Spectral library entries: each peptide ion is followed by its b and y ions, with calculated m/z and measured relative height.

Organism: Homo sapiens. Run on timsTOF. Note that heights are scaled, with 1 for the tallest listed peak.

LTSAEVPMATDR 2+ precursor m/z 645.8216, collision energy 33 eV
690.3239 1.00 "y(6)"
302.1711 0.64 "b(3)"
1076.5040 0.50 "y(10)"
502.2508 0.47 "b(5)"
918.4349 0.44 "y(8)"
373.2082 0.42 "b(4)"
593.2712 0.40 "y(5)"
215.1390 0.36 "b(2)"
601.3192 0.35 "b(6)"
462.2307 0.21 "y(4)"
1177.5518 0.20 "y(11)"
900.4495 0.17 "b(9)"
989.4720 0.17 "y(9)"
789.3923 0.11 "y(7)"

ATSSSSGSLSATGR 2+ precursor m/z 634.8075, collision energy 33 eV
748.3948 1.00 "y(8)"
922.4589 0.97 "y(10)"
491.2572 0.91 "y(5)"
835.4268 0.77 "y(9)"
691.3734 0.50 "y(7)"
604.3413 0.49 "y(6)"
1009.4909 0.47 "y(11)"
1096.5229 0.37 "y(12)"
404.2252 0.23 "y(4)"
347.1561 0.14 "b(4)"
333.1881 0.13 "y(3)"
434.1881 0.10 "b(5)"
232.1404 0.09 "y(2)"
260.1241 0.08 "b(3)"
665.2737 0.07 "b(8)"
865.3898 0.06 "b(10)"
1197.5706 0.05 "y(13)"
521.2202 0.05 "b(6)"
778.3577 0.05 "b(9)"
936.4269 0.03 "b(11)"
578.2416 0.03 "b(7)"

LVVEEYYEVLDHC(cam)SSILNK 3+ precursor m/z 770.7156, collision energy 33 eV
1049.4935 1.00 "y(17)++"
999.9593 0.50 "y(16)++"
935.4380 0.30 "y(15)++"
441.2708 0.15 "b(4)"
643.3321 0.15 "y(11)++"
789.3851 0.15 "y(13)++"
733.3767 0.14 "b(6)"
593.7979 0.14 "y(10)++"
870.9167 0.13 "y(14)++"
570.3134 0.13 "b(5)"
707.8534 0.12 "y(12)++"
537.2559 0.12 "y(9)++"
213.1598 0.11 "b(2)"
661.3879 0.10 "y(6)"
312.2282 0.10 "b(3)"
1099.0277 0.09 "y(18)++"
574.3559 0.08 "y(5)"
1025.4827 0.08 "b(8)"
1073.5044 0.08 "y(9)"
261.1557 0.08 "y(2)"
479.7424 0.08 "y(8)++"
1124.5510 0.07 "b(9)"
896.4400 0.07 "b(7)"
958.4775 0.07 "y(8)"
1025.4955 0.07 "b(17)++"
821.4186 0.07 "y(7)"
912.4114 0.07 "b(15)++"
1186.5885 0.07 "y(10)"
374.2398 0.07 "y(3)"
1285.6569 0.06 "y(11)"
968.9535 0.05 "b(16)++"
745.3641 0.04 "b(12)++"
1414.6995 0.03 "y(12)"

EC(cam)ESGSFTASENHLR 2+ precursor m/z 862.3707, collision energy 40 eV
826.4166 1.00 "y(7)"
425.2619 0.82 "y(3)"
668.3475 0.82 "y(5)"
1434.6608 0.78 "y(13)"
755.3795 0.72 "y(6)"
1549.6223 0.61 "b(14)"
927.4643 0.59 "y(8)"
650.2086 0.54 "b(6)"
969.3618 0.53 "b(9)"
290.0805 0.44 "b(2)"
506.1552 0.38 "b(4)"
1305.6182 0.34 "y(12)"

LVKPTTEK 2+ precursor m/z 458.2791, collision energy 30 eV
575.3035 1.00 "y(5)"
703.3985 0.46 "y(6)"
377.2031 0.38 "y(3)"
478.2508 0.17 "y(4)"
802.4669 0.17 "y(7)"
769.4454 0.14 "b(7)"

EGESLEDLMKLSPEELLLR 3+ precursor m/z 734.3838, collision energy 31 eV
535.3162 1.00 "y(9)++"
599.3637 0.86 "y(10)++"
288.2030 0.75 "y(2)"
900.0028 0.73 "y(15)++"
435.2582 0.68 "y(7)++"
943.5188 0.60 "y(16)++"
843.4608 0.60 "y(14)++"
478.7742 0.58 "y(8)++"
666.8212 0.56 "b(12)++"
778.9395 0.56 "y(13)++"
664.8840 0.47 "y(11)++"
1069.6252 0.46 "y(9)"
1008.0401 0.45 "y(17)++"
645.2726 0.43 "b(6)"
643.4138 0.38 "y(5)"
869.5091 0.37 "y(7)"
1332.6351 0.34 "b(12)"
956.5411 0.34 "y(8)"
772.4564 0.31 "y(6)"
1132.5190 0.29 "b(10)"
1245.6031 0.20 "b(11)"
873.3836 0.18 "b(8)"